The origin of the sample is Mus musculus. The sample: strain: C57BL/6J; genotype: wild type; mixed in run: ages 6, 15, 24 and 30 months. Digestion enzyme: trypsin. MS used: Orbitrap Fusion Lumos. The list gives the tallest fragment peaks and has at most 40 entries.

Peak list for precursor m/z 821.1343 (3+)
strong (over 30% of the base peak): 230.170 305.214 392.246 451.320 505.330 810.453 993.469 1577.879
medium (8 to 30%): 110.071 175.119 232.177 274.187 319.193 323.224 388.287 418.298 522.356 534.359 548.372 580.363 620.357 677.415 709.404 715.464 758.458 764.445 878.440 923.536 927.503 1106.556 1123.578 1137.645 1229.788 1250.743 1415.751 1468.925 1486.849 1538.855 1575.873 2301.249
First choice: [TMTpro]-SLDEEDLK[TMTpro]ITEEK[TMTpro] (confidence 0.99)
Mass error: +1.2 ppm | Bond coverage: 11 of 12 | Source protein: Deoxynucleotidyltransferase terminal-interacting protein 2 (Dnttip2, Q8R2M2) | Position in protein: 300-312 | Precursor neutral mass: 2460.381 Da
Ion assignments: y1 = 451.320, whole tag = 305.214, b1 = 392.246, b6 = 993.469, y4 = 810.453, b2 = 505.330, b3 = 620.357, y2 = 580.363, b8 = 1538.855, y5 = 923.536, y3 = 709.404, y7 = 1468.925, b5 = 878.440, b7 = 1106.556